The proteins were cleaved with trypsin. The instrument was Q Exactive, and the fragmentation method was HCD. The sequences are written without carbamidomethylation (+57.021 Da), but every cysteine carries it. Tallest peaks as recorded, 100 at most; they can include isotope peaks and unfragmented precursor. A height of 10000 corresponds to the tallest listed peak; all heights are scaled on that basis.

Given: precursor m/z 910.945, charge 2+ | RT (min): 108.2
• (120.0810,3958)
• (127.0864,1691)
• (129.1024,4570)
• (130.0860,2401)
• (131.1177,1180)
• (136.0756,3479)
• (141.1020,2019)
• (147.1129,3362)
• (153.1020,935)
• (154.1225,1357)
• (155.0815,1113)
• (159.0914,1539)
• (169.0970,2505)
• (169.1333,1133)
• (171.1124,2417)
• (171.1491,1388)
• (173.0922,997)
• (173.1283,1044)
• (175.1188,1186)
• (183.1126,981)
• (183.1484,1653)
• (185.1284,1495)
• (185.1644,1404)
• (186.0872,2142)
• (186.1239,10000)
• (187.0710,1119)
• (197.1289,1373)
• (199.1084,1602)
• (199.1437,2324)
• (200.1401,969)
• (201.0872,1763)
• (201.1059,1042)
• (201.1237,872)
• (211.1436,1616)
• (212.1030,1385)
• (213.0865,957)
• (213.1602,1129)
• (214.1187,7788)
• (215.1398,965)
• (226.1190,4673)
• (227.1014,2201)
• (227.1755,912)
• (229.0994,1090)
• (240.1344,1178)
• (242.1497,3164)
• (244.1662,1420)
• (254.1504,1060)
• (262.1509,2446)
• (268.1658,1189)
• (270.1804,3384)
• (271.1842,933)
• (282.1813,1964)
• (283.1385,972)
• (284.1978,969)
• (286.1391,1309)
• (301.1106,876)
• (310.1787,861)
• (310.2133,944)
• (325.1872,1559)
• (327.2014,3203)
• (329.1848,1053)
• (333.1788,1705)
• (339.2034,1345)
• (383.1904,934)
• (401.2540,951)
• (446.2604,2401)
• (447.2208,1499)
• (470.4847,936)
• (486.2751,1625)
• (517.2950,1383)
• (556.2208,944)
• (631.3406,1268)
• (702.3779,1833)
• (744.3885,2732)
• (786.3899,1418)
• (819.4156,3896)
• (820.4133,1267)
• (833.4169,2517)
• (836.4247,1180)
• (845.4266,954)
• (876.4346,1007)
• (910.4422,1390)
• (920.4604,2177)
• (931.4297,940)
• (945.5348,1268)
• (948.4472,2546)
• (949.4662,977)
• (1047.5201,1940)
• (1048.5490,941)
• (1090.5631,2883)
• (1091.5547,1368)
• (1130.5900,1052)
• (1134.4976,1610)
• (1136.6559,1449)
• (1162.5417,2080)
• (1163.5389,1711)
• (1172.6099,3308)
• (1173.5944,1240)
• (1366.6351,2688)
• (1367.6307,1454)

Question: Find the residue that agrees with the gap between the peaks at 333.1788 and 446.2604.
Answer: The separation is 113.0816, consistent with leucine or isoleucine (L/I) at residue mass 113.0841.

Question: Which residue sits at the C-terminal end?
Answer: Lysine, i.e. K.

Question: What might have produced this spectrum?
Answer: NVLQGFDVDMANAIGEK (confidence 0.99)

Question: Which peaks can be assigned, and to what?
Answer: 120.0810 is F immonium, 129.1024 is y1-H2O, 130.0860 is y1-NH3, 147.1129 is y1, 186.1239 is a2, 214.1187 is b2, 242.1497 is internal AIG, 310.1787 is b3-NH3, 327.2014 is b3, 333.1788 is y3, 446.2604 is y4, 517.2950 is y5, 631.3406 is y6, 702.3779 is y7, 833.4169 is y8, 948.4472 is y9, 1047.5201 is y10, 1162.5417 is y11, 1163.5389 is y11 iso1, 1366.6351 is y13, 1367.6307 is y13 iso1

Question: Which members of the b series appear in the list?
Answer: b2 and b3.